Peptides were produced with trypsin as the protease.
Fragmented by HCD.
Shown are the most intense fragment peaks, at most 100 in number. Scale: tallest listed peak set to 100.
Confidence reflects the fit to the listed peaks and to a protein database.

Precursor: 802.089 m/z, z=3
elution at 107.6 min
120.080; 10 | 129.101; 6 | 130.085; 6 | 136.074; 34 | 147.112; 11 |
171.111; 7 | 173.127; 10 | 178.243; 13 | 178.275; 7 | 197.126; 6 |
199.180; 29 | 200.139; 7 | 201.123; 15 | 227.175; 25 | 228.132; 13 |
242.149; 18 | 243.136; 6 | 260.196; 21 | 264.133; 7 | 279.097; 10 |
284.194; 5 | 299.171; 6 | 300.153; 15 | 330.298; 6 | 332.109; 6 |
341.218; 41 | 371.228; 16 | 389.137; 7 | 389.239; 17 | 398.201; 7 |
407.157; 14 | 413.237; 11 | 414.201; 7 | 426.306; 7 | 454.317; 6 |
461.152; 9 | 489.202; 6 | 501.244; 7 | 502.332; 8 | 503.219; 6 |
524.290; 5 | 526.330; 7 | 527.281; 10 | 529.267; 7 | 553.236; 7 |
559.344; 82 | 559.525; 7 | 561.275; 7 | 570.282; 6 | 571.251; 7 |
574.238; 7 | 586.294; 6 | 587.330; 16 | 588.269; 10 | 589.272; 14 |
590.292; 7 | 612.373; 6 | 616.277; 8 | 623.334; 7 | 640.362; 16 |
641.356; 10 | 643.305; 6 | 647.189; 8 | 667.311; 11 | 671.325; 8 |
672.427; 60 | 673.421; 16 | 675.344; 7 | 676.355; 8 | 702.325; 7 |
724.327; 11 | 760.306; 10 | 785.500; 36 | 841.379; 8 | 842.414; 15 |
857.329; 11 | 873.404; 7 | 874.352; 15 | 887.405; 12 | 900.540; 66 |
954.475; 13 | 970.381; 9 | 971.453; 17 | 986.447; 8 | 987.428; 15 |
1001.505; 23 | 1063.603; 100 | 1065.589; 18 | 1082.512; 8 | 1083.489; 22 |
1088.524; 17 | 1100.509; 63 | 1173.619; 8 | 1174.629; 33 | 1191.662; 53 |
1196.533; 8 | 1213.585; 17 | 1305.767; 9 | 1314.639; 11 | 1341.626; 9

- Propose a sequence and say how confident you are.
  IINLGESDEEIQYDILGLEIK
Certainty: almost certain
Other possibilities: none close

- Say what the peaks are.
  1063.603 = y9 | 559.344 = y5 | 900.540 = y8 | 1100.509 = b10 | 672.427 = y6 | 1191.662 = y10 | 341.218 = b3 | 136.074 = imm. Y | 1174.629 = y10-NH3 | 199.180 = a2 | 227.175 = b2 | 1083.489 = b10-NH3 | 260.196 = y2 | 242.149 = internal-IQ | 1213.585 = b11 | 971.453 = b9 | 389.239 = y3 | 371.228 = y3-H2O | 640.362 = b6 | 587.330 = y10-H2O²⁺ | 300.153 = internal-LGE | 842.414 = b8 | 407.157 = internal-QYD | 228.132 = internal-IN | 147.112 = y1 | 413.237 = internal-LGLE | 279.097 = internal-YD | 461.152 = internal-ESDE | 1082.512 = b10-H2O | 623.334 = b6-NH3 | 200.139 = internal-IN-CO | 171.111 = internal-LG | 130.085 = y1-NH3 | 129.101 = y1-H2O | 243.136 = internal-EI | 332.109 = internal-ESD | 612.373 = a6 | 284.194 = internal-ILG